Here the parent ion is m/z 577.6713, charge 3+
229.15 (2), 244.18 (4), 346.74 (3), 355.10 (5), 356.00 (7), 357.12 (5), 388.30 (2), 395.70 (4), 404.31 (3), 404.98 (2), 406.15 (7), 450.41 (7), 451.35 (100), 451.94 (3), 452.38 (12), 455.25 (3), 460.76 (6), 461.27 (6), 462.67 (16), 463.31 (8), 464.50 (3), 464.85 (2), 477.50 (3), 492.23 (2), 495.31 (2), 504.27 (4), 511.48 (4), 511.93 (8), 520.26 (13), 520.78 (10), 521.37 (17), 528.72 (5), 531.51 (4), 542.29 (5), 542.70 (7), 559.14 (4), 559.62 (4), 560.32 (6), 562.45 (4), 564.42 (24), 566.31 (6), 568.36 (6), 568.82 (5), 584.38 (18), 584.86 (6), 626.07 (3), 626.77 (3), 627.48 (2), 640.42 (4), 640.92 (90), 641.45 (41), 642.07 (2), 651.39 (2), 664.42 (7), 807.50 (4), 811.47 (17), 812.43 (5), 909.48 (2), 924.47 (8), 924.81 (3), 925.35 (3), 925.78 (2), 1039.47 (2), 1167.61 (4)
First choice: [+304.2071]-MDLFLDQLK[+304.2071], very high, 99%
PTMs: a TMTpro tag on the N-terminus and a TMTpro tag on K9 | Calculated mass: 1729.9934 Da | Mass error: -0.8 ppm | Bonds covered: 6 of 8 | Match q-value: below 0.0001 | Source protein: TIM-barrel signal transduction protein (KY5_0241c, A0A291Q0J3) | Protein positions: 100-108 | Taxon: Streptomyces formicae | Residues whose order the peaks leave open: M1-L3
Peak identities: y3^2 (346.74), y4^2 (404.31), y1 (451.35), y5^2 (460.76), b5^2 (462.67), b6^2 (520.26), y2 (564.42), b7^2 (584.38), b8^2 (640.92), b3 (664.42), y4 (807.50), b4 (811.47), b4 M+1 (812.43), b5 (924.47), b6 (1039.47), b7 (1167.61)

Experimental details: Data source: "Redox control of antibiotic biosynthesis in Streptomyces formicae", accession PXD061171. The origin of the sample is Streptomyces formicae. Recorded for this sample: material: whole-cell biomass; medium: SFM agar; time: 5 days growth. The digest was prepared with trypsin. Instrument = Orbitrap Eclipse; fragmentation = CID. Low-resolution MS/MS; allow 0.5 m/z on fragment masses.